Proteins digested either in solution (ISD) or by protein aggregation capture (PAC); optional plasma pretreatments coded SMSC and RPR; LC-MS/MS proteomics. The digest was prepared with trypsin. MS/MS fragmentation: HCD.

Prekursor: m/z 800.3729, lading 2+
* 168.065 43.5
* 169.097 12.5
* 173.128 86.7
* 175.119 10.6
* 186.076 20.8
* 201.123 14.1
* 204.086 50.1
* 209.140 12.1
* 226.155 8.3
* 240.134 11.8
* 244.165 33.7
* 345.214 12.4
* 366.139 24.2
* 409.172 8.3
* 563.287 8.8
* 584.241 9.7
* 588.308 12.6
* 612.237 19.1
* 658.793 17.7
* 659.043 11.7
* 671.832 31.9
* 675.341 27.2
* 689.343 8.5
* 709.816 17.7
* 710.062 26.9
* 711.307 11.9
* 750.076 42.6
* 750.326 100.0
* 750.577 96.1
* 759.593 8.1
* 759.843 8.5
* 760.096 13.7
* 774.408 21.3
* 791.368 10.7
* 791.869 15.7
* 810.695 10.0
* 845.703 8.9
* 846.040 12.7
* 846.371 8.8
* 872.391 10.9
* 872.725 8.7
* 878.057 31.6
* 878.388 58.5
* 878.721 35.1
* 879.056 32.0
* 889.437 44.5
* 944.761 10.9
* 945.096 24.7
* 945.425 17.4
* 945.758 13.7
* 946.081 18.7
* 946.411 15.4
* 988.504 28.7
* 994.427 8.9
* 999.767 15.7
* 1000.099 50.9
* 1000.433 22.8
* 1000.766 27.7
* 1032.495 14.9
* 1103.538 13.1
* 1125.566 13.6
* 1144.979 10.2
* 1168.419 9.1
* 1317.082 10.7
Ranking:
* DSSGQHVDVSPTSQR, 0.99
PTMs: none; Calculated mass: 1598.7285 Da; Precursor mass error: +1.7 ppm; Explained intensity: 17%; Cleavages seen: 7 of 14; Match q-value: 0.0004; Observed mass: 1598.731 Da
Assigned peaks:
* 168.065 43.5 <?>
* 169.097 12.5 <?>
* 173.128 86.7 <?>
* 175.119 10.6 <y1>
* 186.076 20.8 <?>
* 201.123 14.1 <?>
* 204.086 50.1 <?>
* 209.140 12.1 <?>
* 226.155 8.3 <?>
* 240.134 11.8 <?>
* 244.165 33.7 <?>
* 345.214 12.4 <?>
* 366.139 24.2 <?>
* 409.172 8.3 <?>
* 563.287 8.8 <y10++>
* 584.241 9.7 <a6>
* 588.308 12.6 <y5>
* 612.237 19.1 <b6>
* 658.793 17.7 <?>
* 659.043 11.7 <?>
* 671.832 31.9 <?>
* 675.341 27.2 <y6>
* 689.343 8.5 <?>
* 709.816 17.7 <?>
* 710.062 26.9 <?>
* 711.307 11.9 <b7>
* 750.076 42.6 <?>
* 750.326 100.0 <?>
* 750.577 96.1 <?>
* 759.593 8.1 <?>
* 759.843 8.5 <?>
* 760.096 13.7 <?>
* 774.408 21.3 <y7>
* 791.368 10.7 <parent-H2O++>
* 791.869 15.7 <parent-H2O++ isotope>
* 810.695 10.0 <?>
* 845.703 8.9 <?>
* 846.040 12.7 <?>
* 846.371 8.8 <?>
* 872.391 10.9 <?>
* 872.725 8.7 <?>
* 878.057 31.6 <?>
* 878.388 58.5 <?>
* 878.721 35.1 <?>
* 879.056 32.0 <?>
* 889.437 44.5 <y8>
* 944.761 10.9 <?>
* 945.096 24.7 <?>
* 945.425 17.4 <?>
* 945.758 13.7 <?>
* 946.081 18.7 <?>
* 946.411 15.4 <?>
* 988.504 28.7 <y9>
* 994.427 8.9 <b10-H2O>
* 999.767 15.7 <?>
* 1000.099 50.9 <?>
* 1000.433 22.8 <?>
* 1000.766 27.7 <?>
* 1032.495 14.9 <?>
* 1103.538 13.1 <?>
* 1125.566 13.6 <y10>
* 1144.979 10.2 <?>
* 1168.419 9.1 <?>
* 1317.082 10.7 <?>